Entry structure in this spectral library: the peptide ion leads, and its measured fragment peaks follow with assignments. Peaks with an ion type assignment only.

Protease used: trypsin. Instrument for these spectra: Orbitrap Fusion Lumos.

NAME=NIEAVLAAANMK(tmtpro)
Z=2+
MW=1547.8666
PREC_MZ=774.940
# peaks
pico 200.139 intens. 41 (a2)
pico 201.087 intens. 5 (int EA)
pico 228.134 intens. 45 (b2)
pico 284.195 intens. 6 (int AVL)
pico 300.155 intens. 13 (int EAV)
pico 305.213 intens. 19 (intact tag)
pico 314.170 intens. 10 (int IEA)
pico 340.150 intens. 7 (b3-NH3)
pico 357.176 intens. 59 (b3)
pico 411.188 intens. 17 (b4-NH3)
pico 413.241 intens. 4 (int IEAV)
pico 428.213 intens. 100 (b4)
pico 451.319 intens. 80 (y1)
pico 499.288 intens. 16 (a5)
pico 509.270 intens. 4 (b5-H2O)
pico 510.256 intens. 13 (b5-NH3)
pico 527.281 intens. 33 (b5)
pico 582.360 intens. 45 (y2)
pico 623.339 intens. 6 (b6-NH3)
pico 640.365 intens. 9 (b6)
pico 679.377 intens. 5 (y3-NH3)
pico 694.377 intens. 11 (b7-NH3)
pico 696.403 intens. 61 (y3)
pico 711.403 intens. 9 (b7)
pico 750.414 intens. 5 (y4-NH3)
pico 767.439 intens. 88 (y4)
pico 821.449 intens. 7 (y5-NH3)
pico 838.476 intens. 83 (y5)
pico 892.492 intens. 5 (y6-NH3)
pico 909.515 intens. 73 (y6)
pico 1005.571 intens. 4 (y7-NH3)
pico 1022.597 intens. 50 (y7)
pico 1121.664 intens. 12 (y8)
pico 1192.710 intens. 4 (y9)
pico 1321.744 intens. 4 (y10)
Confidence: 99%

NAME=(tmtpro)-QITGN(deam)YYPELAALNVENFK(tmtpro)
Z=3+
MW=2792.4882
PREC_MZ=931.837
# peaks
pico 136.075 intens. 17 (immonium Y)
pico 199.107 intens. 9 (int PE-CO)
pico 227.102 intens. 35 (int PE)
pico 261.123 intens. 3 (int YP)
pico 305.214 intens. 6 (intact tag)
pico 340.186 intens. 31 (int PEL)
pico 390.165 intens. 11 (int YPE)
pico 411.223 intens. 20 (int PELA)
pico 433.272 intens. 14 (b1)
pico 451.319 intens. 45 (y1)
pico 482.261 intens. 10 (int PELAA)
pico 503.249 intens. 3 (int YPEL)
pico 546.355 intens. 16 (b2)
pico 598.387 intens. 23 (y2)
pico 647.405 intens. 15 (b3)
pico 704.426 intens. 9 (b4)
pico 712.430 intens. 31 (y3)
pico 819.452 intens. 29 (b5)
pico 823.466 intens. 7 (y4-H2O)
pico 824.447 intens. 8 (y4-NH3)
pico 841.471 intens. 41 (y4)
pico 940.540 intens. 15 (y5)
pico 954.516 intens. 8 (a6)
pico 982.513 intens. 71 (b6)
pico 1037.560 intens. 7 (y6-NH3)
pico 1054.584 intens. 20 (y6)
pico 1117.583 intens. 8 (a7)
pico 1145.577 intens. 100 (b7)
pico 1167.664 intens. 9 (y7)
pico 1238.702 intens. 6 (y8)
pico 1309.746 intens. 4 (y9)
pico 1371.673 intens. 17 (b9)
Confidence: 99%